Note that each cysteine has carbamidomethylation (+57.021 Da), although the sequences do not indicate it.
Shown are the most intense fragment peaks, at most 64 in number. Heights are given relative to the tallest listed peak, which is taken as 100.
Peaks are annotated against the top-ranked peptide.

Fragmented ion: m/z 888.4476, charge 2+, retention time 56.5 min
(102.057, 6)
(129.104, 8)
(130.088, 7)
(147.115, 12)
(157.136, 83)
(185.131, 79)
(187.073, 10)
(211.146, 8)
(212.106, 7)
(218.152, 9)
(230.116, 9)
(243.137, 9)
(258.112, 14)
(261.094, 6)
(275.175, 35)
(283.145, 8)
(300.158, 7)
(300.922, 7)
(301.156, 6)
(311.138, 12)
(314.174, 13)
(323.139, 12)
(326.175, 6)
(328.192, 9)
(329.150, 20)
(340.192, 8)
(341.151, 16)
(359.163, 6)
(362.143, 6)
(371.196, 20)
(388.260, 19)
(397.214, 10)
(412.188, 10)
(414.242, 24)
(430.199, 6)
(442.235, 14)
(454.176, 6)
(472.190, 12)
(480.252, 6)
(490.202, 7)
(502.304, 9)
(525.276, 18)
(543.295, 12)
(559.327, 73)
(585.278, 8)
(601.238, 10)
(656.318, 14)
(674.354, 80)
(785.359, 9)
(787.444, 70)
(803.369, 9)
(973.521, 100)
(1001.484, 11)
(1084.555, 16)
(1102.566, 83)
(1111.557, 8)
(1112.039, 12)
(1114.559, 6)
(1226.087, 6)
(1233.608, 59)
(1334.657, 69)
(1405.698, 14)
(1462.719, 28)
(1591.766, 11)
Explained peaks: {"y1 +K": 147.12, "y2 +A": 218.15, "y3 +G": 275.18, "y4 +L": 388.26, "y5 +N": 502.30, "y6 +G": 559.33, "y7 +D": 674.35, "y8 +I": 787.44, "y9 +W": 973.52, "y10 +E": 1102.57, "y11 +M": 1233.61, "y12 +T": 1334.66, "y13 +A": 1405.70, "y14 +G": 1462.72, "y15 +E": 1591.77, "b2 +AL": 185.13, "b3 +E": 314.17, "b4 +G": 371.20, "b5 +A": 442.24, "b8 +TME": 803.37, "y1-H2O": 129.10, "y1-NH3": 130.09, "y10-H2O": 1084.56, "b6-H2O": 525.28, "b7-H2O": 656.32, "b8-H2O": 785.36, "a2": 157.14, "a5": 414.24, "int(EG)": 187.07, "int(GAT-H2O)": 212.11, "int(GAT)": 230.12, "int(LE)": 243.14, "int(EGA)": 258.11, "int(ME)": 261.09, "int(LEG)": 300.16, "int(EGAT)": 359.16, "int(TME)": 362.14, "E immonium": 102.06}
Shortlist:
1. ALEGATMEWIDGNLGAK [99%]
Modified residues: none
Elemental formula: C77H122N20O26S
Mass error: +13.9 ppm
Bonds covered: 15 of 16
Order taken from the database: A1-L2

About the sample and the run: Recorded for this sample: material: bacterial cells; medium: meat simulation medium; time: exponential growth phase. The peptides result from digestion with trypsin. The instrument was Q Exactive HF-X, and the fragmentation method was HCD.